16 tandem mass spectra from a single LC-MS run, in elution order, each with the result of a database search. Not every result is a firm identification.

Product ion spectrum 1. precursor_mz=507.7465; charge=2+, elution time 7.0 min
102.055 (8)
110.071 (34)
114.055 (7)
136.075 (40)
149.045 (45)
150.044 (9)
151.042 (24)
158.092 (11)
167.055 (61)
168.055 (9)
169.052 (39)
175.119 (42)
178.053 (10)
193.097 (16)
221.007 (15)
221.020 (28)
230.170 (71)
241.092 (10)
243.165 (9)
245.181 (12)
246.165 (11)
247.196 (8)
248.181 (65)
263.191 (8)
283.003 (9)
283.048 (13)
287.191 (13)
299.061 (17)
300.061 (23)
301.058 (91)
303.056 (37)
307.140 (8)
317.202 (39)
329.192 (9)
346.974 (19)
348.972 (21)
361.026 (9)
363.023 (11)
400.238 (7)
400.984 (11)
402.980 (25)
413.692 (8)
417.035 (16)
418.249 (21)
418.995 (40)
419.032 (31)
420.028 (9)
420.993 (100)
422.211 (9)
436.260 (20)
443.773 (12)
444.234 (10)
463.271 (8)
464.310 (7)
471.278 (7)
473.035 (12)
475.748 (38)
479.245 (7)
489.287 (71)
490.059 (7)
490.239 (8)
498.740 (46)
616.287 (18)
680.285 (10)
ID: unidentified

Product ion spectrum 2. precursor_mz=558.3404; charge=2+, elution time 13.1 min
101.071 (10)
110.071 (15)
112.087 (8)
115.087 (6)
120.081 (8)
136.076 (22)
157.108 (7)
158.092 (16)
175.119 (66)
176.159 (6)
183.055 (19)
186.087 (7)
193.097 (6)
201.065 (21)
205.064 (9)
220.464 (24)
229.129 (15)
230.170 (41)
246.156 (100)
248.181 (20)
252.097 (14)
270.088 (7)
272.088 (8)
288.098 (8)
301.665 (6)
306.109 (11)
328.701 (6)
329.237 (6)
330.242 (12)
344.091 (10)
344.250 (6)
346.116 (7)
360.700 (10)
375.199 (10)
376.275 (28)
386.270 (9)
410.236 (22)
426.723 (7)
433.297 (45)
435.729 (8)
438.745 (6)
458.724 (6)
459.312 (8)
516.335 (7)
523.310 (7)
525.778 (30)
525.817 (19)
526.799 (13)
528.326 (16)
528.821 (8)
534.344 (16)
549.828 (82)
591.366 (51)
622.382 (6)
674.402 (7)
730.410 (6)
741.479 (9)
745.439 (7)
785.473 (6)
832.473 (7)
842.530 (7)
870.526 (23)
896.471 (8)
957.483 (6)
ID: [+229.1629]-RIIEEAR, probability 40%
Peak annotations: imm(R-NH3) = 112.087, y1-H2O = 157.108, y1-NH3 = 158.092, y1 = 175.119, y2-NH3 = 229.129, intact tag = 230.170, y2 = 246.156, y3 = 375.199, b1 = 386.270, parent-NH3++ = 549.828, y6 = 730.410, b4 = 741.479, a5 = 842.530, b5 = 870.526

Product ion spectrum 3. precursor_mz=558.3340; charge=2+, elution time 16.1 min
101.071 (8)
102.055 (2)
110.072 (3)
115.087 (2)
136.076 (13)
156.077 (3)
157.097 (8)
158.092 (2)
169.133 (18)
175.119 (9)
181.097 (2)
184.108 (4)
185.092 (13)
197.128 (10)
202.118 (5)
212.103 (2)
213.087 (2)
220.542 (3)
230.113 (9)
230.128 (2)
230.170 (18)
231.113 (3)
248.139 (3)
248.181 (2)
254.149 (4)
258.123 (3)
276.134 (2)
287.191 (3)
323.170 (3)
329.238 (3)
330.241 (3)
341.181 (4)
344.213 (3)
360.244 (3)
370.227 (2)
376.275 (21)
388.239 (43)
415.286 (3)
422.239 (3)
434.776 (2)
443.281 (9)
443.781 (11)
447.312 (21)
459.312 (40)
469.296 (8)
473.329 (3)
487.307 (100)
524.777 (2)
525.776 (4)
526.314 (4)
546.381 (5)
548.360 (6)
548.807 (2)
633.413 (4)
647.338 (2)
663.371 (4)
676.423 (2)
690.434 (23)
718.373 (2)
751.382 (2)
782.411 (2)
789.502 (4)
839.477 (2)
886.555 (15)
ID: unknown

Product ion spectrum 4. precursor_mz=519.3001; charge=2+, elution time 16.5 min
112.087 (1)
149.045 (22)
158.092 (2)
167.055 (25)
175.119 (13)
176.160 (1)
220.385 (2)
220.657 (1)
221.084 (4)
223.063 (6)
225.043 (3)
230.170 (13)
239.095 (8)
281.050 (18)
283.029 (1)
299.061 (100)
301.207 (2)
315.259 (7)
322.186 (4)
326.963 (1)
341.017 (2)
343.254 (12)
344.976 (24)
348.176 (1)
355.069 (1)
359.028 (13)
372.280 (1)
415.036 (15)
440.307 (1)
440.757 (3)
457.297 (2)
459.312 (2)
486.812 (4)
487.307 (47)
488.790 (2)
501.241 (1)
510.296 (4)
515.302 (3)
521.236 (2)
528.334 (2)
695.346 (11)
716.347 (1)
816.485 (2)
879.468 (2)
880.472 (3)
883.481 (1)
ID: [+229.1629]-LPPPNDR, probability 60%
Peak annotations: imm(R-NH3) = 112.087, y1-NH3 = 158.092, y1 = 175.119, intact tag = 230.170, a1 = 315.259, b1 = 343.254, y6++ = 348.176, b2 = 440.307, y4 = 501.241, parent-H2O++ = 510.296, y6 = 695.346

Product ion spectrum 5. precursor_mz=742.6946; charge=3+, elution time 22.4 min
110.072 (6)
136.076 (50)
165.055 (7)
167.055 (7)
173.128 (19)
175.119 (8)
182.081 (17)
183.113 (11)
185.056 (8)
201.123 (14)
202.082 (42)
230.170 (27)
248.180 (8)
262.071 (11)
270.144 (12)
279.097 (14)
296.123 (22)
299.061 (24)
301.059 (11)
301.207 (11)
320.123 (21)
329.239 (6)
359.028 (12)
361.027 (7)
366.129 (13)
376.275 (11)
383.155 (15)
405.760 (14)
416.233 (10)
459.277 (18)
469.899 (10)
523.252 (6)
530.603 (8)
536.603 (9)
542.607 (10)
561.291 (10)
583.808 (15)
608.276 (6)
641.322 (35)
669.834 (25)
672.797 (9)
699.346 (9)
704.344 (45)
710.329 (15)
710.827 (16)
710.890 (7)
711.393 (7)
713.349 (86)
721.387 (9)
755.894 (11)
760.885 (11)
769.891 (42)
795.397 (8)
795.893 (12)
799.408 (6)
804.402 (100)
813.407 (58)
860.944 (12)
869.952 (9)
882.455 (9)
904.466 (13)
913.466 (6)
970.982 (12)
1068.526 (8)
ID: no reliable match

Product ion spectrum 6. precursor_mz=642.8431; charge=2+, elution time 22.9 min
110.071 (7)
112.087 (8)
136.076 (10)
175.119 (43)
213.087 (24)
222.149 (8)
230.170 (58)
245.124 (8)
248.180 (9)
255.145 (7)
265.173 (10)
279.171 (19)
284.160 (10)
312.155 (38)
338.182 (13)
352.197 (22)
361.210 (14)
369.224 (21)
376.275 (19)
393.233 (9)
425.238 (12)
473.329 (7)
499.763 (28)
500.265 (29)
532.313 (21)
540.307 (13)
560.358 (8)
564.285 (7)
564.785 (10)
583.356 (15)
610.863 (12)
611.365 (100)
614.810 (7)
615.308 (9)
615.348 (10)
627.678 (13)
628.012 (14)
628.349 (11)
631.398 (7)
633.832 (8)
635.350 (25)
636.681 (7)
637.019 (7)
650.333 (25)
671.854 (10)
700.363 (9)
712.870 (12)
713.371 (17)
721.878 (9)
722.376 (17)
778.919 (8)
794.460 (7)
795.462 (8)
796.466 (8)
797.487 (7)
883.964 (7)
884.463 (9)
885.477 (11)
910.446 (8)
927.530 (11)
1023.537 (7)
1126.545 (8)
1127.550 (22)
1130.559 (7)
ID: [+229.1629]-YQEPYLSR, probability 70%
Peak annotations: imm(R-NH3) = 112.087, imm(Y) = 136.076, y1 = 175.119, intact tag = 230.170, y2-NH3 = 245.124, b1 = 393.233, parent-H2O++ = 633.832, y5 = 635.350, b3 = 650.333, b5 = 910.446, b6 = 1023.537

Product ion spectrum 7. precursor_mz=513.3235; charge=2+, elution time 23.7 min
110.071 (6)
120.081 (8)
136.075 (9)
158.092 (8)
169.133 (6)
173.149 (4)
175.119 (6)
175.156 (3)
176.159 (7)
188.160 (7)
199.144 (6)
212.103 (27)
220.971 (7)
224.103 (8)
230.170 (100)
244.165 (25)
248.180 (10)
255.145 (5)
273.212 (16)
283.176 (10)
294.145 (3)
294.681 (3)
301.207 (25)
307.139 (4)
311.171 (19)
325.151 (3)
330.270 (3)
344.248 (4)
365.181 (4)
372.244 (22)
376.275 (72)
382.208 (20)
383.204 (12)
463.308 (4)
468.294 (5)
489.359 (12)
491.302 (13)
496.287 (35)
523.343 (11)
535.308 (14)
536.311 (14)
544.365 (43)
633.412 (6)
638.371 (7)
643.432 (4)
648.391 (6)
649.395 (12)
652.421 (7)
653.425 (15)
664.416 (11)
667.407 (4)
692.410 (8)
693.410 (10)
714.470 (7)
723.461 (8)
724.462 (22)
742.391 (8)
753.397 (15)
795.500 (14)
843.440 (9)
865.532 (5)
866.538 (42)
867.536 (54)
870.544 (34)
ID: unknown

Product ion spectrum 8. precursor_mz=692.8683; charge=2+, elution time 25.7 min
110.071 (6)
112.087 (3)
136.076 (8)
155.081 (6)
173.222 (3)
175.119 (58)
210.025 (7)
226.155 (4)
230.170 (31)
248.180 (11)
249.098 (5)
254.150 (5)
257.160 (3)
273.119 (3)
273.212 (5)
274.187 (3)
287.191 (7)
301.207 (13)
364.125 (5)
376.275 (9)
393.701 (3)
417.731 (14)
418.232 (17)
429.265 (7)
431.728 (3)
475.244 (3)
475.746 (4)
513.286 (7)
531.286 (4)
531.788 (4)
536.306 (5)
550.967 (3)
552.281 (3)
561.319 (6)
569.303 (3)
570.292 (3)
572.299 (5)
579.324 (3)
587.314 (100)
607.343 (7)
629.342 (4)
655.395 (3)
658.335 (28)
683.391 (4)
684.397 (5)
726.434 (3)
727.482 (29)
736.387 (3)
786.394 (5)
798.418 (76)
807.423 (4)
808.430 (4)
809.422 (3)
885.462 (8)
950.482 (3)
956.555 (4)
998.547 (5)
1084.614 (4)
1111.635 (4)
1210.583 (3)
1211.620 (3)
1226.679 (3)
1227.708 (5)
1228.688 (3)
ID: [+229.1629]-GPEGIDPSLDR, probability 60%
Peak annotations: imm(R-NH3) = 112.087, y1 = 175.119, intact tag = 230.170, y2-NH3 = 273.119, b1 = 287.191, b3 = 513.286, y5-H2O = 569.303, y5-NH3 = 570.292, y5 = 587.314, a5 = 655.395, b5 = 683.391, b6 = 798.418

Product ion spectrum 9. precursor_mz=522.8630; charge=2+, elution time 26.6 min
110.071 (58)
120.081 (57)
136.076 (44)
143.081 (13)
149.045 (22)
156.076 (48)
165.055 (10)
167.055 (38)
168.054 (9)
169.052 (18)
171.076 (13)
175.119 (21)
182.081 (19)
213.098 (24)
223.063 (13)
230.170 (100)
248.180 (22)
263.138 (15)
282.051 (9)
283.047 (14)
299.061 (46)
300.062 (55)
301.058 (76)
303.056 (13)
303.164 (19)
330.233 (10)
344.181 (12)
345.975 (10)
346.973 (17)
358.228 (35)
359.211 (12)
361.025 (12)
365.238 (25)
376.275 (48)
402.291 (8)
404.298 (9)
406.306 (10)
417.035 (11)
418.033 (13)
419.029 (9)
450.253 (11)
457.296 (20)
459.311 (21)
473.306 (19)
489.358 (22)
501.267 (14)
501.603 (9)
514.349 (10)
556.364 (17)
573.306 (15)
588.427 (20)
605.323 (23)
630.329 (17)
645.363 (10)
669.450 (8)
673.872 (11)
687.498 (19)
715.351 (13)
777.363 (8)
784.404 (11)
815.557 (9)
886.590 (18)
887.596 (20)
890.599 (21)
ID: none found

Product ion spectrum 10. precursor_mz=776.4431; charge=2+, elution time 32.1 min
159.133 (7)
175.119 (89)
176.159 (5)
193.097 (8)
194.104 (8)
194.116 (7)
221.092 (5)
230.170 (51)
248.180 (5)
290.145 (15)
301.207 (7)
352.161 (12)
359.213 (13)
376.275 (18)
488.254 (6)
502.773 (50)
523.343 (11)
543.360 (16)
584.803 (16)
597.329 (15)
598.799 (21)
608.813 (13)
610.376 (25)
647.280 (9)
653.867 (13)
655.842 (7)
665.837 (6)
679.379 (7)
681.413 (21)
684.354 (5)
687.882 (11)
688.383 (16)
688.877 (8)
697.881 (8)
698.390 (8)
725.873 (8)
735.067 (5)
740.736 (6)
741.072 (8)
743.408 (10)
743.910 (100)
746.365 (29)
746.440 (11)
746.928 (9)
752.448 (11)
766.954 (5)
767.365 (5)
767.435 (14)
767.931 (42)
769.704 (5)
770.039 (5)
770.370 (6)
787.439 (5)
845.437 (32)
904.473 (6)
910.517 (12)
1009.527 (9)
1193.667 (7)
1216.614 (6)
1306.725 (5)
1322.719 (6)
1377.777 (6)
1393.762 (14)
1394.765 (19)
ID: unidentified

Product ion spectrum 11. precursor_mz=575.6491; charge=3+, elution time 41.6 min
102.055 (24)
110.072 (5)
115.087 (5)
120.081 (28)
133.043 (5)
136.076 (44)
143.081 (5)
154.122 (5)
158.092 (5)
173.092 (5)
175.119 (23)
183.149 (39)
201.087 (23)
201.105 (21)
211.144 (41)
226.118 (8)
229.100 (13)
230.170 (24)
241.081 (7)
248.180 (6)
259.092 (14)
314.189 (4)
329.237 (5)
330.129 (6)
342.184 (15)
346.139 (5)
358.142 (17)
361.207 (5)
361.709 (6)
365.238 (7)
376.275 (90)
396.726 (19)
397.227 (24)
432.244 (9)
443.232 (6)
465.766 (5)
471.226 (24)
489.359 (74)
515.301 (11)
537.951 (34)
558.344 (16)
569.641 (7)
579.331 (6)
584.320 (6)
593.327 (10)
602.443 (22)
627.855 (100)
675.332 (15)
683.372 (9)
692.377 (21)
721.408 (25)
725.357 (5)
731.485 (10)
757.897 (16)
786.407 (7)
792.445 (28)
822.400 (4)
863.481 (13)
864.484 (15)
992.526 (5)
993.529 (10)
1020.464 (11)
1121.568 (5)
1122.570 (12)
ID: [+229.1629]-FTAM[+15.9949]VRVGENLSR, probability 40%
Peak annotations: imm(E) = 102.055, imm(F) = 120.081, y1-NH3 = 158.092, y1 = 175.119, intact tag = 230.170, y8++ = 465.766, y9++ = 515.301, parent-H2O+++ = 569.641, y6 = 675.332
Probably co-isolated: [+229.1629]-VATGYAAEEILK[+229.1629] (3+, m/z 575.01): y1 = 376.275, y2 = 489.359, b4 = 558.344, y3 = 602.443, b5 = 721.408, y4 = 731.485, b6 = 792.445, b7 = 863.481, b8 = 992.526, b9 = 1121.568

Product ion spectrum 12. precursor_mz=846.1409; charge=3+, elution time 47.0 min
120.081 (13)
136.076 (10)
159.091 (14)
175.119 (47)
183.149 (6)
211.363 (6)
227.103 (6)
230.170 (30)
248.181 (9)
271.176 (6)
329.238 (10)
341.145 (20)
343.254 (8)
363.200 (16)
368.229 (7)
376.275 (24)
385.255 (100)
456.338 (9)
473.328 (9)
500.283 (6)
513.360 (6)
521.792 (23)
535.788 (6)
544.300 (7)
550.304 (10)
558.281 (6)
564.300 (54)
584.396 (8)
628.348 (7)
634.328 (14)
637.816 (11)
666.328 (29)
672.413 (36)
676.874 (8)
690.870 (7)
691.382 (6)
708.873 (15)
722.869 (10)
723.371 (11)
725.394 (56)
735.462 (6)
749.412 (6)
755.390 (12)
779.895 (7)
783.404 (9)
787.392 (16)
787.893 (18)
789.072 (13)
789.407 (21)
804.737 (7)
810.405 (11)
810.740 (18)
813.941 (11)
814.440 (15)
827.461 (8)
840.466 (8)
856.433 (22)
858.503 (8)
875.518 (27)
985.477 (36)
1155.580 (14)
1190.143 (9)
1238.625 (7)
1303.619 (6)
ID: no confident match

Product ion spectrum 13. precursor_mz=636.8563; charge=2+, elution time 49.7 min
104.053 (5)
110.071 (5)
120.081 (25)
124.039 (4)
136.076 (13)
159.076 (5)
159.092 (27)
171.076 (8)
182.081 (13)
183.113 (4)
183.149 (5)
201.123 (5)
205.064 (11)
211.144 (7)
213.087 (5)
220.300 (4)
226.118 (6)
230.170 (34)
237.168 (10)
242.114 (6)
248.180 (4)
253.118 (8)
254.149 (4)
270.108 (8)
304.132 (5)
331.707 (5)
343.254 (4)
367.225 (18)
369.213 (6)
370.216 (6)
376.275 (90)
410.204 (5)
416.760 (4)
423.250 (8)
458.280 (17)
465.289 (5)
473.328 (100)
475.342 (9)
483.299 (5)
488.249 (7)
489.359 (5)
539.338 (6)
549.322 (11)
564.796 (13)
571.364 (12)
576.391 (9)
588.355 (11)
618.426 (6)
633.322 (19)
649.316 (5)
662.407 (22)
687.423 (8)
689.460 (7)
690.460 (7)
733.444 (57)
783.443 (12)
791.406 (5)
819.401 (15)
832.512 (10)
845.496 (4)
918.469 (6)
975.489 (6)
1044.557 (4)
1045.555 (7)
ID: unidentified

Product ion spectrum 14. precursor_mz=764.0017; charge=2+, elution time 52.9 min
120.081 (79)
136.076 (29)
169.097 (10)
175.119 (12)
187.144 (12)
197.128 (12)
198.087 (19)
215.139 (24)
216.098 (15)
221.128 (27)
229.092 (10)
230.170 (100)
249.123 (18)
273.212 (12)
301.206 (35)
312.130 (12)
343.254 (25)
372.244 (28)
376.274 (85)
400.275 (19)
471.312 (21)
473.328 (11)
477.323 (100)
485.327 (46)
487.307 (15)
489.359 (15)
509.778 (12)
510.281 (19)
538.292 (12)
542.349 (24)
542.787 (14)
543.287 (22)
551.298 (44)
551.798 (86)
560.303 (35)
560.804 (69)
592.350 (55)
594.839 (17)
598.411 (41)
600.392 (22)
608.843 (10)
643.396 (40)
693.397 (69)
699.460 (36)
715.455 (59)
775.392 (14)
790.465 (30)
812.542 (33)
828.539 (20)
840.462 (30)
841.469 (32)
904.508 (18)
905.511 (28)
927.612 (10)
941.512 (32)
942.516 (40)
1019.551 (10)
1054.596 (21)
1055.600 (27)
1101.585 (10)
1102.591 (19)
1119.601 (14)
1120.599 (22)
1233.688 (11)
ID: unknown

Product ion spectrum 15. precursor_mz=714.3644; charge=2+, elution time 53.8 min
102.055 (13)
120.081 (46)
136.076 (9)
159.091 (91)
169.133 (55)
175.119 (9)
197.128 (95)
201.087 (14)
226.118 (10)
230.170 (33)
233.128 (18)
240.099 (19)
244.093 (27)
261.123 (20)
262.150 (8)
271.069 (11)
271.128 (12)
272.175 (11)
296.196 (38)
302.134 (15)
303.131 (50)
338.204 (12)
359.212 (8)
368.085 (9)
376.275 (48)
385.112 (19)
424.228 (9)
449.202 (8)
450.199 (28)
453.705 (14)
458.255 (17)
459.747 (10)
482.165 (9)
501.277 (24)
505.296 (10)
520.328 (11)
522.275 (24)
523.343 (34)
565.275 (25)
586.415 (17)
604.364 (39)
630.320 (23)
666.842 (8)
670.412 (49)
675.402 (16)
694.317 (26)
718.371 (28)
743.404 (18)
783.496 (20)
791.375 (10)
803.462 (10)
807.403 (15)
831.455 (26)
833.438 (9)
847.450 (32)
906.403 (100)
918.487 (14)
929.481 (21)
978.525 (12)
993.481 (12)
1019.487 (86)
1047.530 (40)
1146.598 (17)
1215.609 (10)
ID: not identified
Several fragments fit a peptide of similar m/z: [+229.1629]-AFGVAGDAEVWLEGVM[+15.9949]SR (3+, m/z 713.70): y1 = 175.119, y2 = 262.150, b3 = 505.296, y5 = 565.275, b4 = 604.364, b5 = 675.402, y6 = 694.317, y7 = 807.403, b7 = 847.450, b8 = 918.487, y8 = 993.481, b9 = 1047.530, b10 = 1146.598

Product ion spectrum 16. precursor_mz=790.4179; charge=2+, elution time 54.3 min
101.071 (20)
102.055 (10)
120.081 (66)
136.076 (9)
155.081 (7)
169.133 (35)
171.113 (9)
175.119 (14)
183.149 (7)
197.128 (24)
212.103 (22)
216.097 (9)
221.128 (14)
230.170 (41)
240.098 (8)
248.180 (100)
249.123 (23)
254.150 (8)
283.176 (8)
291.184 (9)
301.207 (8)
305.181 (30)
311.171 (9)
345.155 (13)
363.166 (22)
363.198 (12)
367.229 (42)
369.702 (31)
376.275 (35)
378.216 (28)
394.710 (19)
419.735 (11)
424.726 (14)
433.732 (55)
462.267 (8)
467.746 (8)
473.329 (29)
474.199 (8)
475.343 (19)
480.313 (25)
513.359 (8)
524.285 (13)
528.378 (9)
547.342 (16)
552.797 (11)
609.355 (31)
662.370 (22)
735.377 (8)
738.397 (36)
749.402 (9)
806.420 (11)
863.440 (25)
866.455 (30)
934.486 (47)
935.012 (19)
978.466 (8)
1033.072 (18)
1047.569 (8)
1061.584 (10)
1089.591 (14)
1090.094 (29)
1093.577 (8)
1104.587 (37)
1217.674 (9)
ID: not identified

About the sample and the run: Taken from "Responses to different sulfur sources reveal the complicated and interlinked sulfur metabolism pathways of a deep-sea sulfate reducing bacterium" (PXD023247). Species sampled: Oceanidesulfovibrio marinus. Sample conditions: run type: fraction series; strain: CS1; material: cells. Digestion: trypsin. Note that the data were acquired on Q Exactive Plus with HCD fragmentation.